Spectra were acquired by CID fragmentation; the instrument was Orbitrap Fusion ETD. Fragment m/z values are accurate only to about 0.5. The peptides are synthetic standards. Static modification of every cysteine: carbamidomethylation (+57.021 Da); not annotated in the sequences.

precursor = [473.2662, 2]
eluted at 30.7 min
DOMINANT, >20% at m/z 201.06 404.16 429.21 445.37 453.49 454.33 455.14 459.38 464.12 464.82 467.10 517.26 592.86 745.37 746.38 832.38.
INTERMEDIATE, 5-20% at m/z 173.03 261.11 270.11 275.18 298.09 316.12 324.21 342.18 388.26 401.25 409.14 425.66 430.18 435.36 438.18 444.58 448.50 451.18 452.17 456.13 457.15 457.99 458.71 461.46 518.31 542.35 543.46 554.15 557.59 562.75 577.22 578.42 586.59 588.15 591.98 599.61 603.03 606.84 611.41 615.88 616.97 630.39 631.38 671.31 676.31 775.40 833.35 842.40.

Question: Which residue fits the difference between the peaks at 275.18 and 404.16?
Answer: Subtraction gives 128.98, which matches the residue mass of glutamate (E) (129.04).

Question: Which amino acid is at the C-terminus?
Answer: It is lysine (K).

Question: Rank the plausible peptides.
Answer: LSDLLEGAK, high

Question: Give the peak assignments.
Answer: {"173.03": "a(2)", "201.06": "b(2)", "275.18": "y(3)", "298.09": "b(3)-H2O", "316.12": "b(3)", "404.16": "y(4)", "429.21": "b(4)", "430.18": "b(4) M+1", "464.12": "precursor-H2O²⁺", "517.26": "y(5)", "518.31": "y(5) M+1", "542.35": "b(5)", "630.39": "y(6)", "631.38": "y(6) M+1", "671.31": "b(6)", "745.37": "y(7)", "746.38": "y(7) M+1", "832.38": "y(8)", "833.35": "y(8) M+1"}

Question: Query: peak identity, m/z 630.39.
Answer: m/z 630.39: y(6), the last 6 residues (LLEGAK), charge 1+.

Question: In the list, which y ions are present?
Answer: y3, y4, y5, y6, y7 and y8.